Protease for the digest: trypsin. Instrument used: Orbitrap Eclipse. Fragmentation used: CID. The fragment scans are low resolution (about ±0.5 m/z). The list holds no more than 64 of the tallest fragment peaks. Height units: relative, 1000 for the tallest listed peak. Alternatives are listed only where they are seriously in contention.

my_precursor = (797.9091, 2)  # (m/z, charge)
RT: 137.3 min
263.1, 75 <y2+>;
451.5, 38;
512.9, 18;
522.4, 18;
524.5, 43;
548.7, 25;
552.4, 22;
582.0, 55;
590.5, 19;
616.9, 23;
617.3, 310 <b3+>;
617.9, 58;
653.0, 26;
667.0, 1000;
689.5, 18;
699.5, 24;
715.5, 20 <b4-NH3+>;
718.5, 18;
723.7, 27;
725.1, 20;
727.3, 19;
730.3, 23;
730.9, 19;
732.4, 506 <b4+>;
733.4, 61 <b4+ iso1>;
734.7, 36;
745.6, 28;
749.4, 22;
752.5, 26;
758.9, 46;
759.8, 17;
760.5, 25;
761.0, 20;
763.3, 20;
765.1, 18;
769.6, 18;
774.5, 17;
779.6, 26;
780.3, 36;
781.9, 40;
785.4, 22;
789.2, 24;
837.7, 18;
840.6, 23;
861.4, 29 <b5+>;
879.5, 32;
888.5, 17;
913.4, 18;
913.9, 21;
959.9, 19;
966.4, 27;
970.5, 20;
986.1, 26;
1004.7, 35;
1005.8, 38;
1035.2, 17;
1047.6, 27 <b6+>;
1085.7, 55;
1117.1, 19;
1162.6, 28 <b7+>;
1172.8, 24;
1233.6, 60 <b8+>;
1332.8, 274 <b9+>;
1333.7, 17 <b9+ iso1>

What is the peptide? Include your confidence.
1. (tmtpro)-ALQDEWDAVML, probability 99%

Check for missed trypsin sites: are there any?
No missed sites.

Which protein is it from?
Pre-mRNA-processing factor 19 (Prpf19, Q99KP6), residues 77 to 87.

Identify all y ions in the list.
y2.